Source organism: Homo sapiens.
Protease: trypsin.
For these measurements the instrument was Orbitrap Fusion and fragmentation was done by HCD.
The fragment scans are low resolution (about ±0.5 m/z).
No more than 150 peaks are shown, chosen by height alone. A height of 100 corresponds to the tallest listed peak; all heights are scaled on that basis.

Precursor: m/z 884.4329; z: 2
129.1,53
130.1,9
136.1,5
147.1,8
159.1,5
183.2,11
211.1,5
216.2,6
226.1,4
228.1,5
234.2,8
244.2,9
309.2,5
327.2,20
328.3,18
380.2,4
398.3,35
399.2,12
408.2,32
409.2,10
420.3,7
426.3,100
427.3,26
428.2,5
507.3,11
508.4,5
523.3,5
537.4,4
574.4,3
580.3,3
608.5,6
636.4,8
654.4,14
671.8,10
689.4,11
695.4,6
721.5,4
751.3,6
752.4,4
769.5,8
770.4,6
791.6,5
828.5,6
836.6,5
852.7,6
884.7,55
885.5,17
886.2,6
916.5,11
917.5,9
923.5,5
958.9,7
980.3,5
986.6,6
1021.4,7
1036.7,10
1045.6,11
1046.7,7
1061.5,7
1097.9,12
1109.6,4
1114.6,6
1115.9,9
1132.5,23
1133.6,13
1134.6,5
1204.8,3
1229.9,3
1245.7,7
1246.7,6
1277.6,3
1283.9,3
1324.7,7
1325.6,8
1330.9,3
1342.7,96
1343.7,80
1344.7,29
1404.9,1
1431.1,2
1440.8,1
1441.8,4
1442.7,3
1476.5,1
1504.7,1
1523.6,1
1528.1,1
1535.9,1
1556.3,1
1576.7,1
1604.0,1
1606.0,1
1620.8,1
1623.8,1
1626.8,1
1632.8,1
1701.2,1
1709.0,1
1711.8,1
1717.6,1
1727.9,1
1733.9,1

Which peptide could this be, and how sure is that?
[-17.0265]-QSKVPLSEFDFSWSK
Confidence in the match: 0.99

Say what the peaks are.
129.1 y1-H2O, 147.1 y1, 159.1 W immonium, 216.2 y2-H2O, 234.2 y2, 309.2 b3-H2O, 327.2 b3, 398.3 a4, 408.2 b4-H2O, 420.3 y3, 426.3 b4, 427.3 b4 isotope, 507.3 y4, 608.5 a6, 636.4 b6, 654.4 y5, 671.8 y11++, 721.5 y12++, 769.5 y6, 916.5 y7, 1045.6 y8, 1046.7 y8 isotope, 1132.5 y9, 1133.6 y9 isotope, 1245.7 y10, 1246.7 y10 isotope, 1324.7 y11-H2O, 1325.6 y11-NH3, 1342.7 y11, 1343.7 y11 isotope, 1441.8 y12, 1442.7 y12 isotope

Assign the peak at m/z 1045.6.
The peak at m/z 1045.6 belongs to y8, i.e. the last 8 residues (EFDFSWSK), charge 1+.